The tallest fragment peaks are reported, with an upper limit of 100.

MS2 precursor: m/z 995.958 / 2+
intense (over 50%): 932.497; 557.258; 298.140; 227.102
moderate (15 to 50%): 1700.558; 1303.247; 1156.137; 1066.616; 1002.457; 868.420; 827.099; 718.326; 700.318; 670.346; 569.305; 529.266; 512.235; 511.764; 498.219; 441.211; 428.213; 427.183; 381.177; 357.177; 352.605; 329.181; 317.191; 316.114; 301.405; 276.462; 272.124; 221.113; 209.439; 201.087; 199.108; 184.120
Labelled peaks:
* 221.113 = y2
* 718.326 = y7
* 201.087 = b2
* 316.114 = b3
* 557.258 = b6
* 670.346 = b7
* 700.318 = y7-H2O
* 272.124 = internal AEA
* 298.140 = internal PEA
* 357.177 = internal DAGL
* 427.183 = internal PEAE
* 498.219 = internal PEAEA
Candidate: AEDAGLISATSEQPEAEATT (prob. 90%)
Theoretical neutral mass: 1989.9015 Da
Explained intensity: 40%
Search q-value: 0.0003
Neutral mass: 1989.901 Da

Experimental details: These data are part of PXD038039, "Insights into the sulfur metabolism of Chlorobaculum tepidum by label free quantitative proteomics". Source species: Chlorobaculum tepidum TLS. Recorded for this sample: material: whole cell lysate; time: 40 hours post incubation. Protein cleavage by trypsin. How were the ions fragmented? By HCD.